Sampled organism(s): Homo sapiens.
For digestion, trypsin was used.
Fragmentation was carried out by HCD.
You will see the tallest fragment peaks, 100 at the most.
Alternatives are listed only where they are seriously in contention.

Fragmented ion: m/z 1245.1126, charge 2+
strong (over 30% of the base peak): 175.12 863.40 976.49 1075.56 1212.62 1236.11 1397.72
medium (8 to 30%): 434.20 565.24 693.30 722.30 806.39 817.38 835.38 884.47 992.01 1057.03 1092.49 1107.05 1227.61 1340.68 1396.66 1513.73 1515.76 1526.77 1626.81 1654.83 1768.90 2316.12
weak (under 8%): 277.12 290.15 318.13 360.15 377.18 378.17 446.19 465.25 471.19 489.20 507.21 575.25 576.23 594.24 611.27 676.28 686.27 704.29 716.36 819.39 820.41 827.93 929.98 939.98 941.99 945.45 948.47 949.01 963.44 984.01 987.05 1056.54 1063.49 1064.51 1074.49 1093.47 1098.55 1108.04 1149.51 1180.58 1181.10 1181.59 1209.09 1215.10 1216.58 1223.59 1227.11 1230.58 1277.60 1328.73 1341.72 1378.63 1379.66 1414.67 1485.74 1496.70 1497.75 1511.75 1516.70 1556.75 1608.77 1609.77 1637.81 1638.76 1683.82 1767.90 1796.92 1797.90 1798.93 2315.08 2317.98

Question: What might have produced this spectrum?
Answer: EFTESQLQEGKHVIGLQMGSN(deam)R (confident)

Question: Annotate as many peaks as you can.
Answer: y1 (175.12) | y2 (290.15) | y3 (377.18) | y4 (434.20) | y5 (565.24) | y6 (693.30) | y7 (806.39) | y8 (863.40) | y9 (976.49) | y10 (1075.56) | y11 (1212.62) | y13 (1397.72) | y14 (1526.77) | y15 (1654.83) | y15 2+ (827.93) | y16 (1767.90) | y16 2+ (884.47) | y18 2+ (992.01) | y19 2+ (1056.54) | y20 2+ (1107.05) | y21 2+ (1180.58) | b2 (277.12) | b3 (378.17) | b4 (507.21) | b5 (594.24) | b6 (722.30) | b7 (835.38) | b8 (963.44) | b9 (1092.49) | b10 (1149.51) | b11 (1277.60) | b12 (1414.67) | b13 (1513.73) | b14 (1626.81) | b15 (1683.82) | b16 (1796.92) | b19 2+ (1057.03) | b21 (2315.08) | y6-NH3 (676.28) | y15-NH3 (1637.81) | y15-NH3 2+ (819.39) | y17-NH3 2+ (939.98) | y20-NH3 2+ (1098.55) | b3-H2O (360.15) | b4-H2O (489.20) | b5-H2O (576.23) | b6-H2O (704.29) | b7-H2O (817.38) | b8-H2O (945.45) | b9-H2O (1074.49) | b12-H2O (1396.66) | b13-NH3 (1496.70) | b14-NH3 (1609.77) | a13 (1485.74) | precursor-H2O 2+ (1236.11) | TES internal (318.13) | y16 M+1 (1768.90)

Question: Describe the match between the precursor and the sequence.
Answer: m/z (calc) = 1245.1081; error = +3.6 ppm.

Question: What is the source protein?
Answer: Transgelin (TAGLN, Q01995), residues 162 to 183.

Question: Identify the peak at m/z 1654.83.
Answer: m/z 1654.83 is due to y15, that is, the last 15 residues (QEGKHVIGLQMGSNR), charge 1+.